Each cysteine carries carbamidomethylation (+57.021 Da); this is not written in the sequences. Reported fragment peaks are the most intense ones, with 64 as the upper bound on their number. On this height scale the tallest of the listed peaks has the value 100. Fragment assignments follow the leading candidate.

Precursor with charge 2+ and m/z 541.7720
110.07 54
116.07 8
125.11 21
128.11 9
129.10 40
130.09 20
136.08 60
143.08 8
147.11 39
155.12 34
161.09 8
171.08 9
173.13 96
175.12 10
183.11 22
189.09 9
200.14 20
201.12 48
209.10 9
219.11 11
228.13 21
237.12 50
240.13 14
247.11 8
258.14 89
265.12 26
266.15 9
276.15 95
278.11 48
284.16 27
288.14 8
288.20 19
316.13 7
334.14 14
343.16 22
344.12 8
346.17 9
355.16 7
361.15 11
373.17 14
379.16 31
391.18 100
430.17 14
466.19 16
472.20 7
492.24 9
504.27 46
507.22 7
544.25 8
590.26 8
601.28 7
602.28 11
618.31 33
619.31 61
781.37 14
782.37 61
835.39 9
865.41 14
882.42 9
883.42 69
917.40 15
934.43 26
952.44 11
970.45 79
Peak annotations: 147.11 = y1, 276.15 = y2, 391.18 = y3, 504.27 = y4, 618.31 = y5, 781.37 = y6, 882.42 = y7, 201.12 = b2, 129.10 = y1-H2O, 130.09 = y1-NH3, 258.14 = y2-H2O, 373.17 = y3-H2O, 601.28 = y5-NH3, 183.11 = b2-H2O, 284.16 = b3-H2O, 173.13 = a2, 161.09 = ST-CO internal, 171.08 = ST-H2O internal, 189.09 = ST internal, 200.14 = NI-CO internal, 228.13 = NI internal, 237.12 = TY-CO internal, 247.11 = TY-H2O internal, 265.12 = TY internal, 278.11 = YN internal, 343.16 = NID internal, 361.15 = TYN-H2O internal, 379.16 = TYN internal, 466.19 = STYN internal, 472.20 = NIDE internal, 492.24 = TYNI internal, 136.08 = imm(Y)
Candidate sequences:
  LSTYNIDEK - 0.99
Calculated monoisotopic mass: 1081.5292 Da
Precursor mass error: +0.3 ppm
Share of listed intensity explained: 62%
Bond coverage: 7 of 8
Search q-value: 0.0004
Taxon: Spodoptera frugiperda
Residues the ladder does not order: L1-S2

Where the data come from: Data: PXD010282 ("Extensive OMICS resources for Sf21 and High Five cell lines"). The study covers Spodoptera frugiperda and Trichoplusia ni. Proteins were cut into peptides with trypsin. These are deconvoluted peaks, so an ion of higher charge, the precursor included, can appear at its 1+ m/z.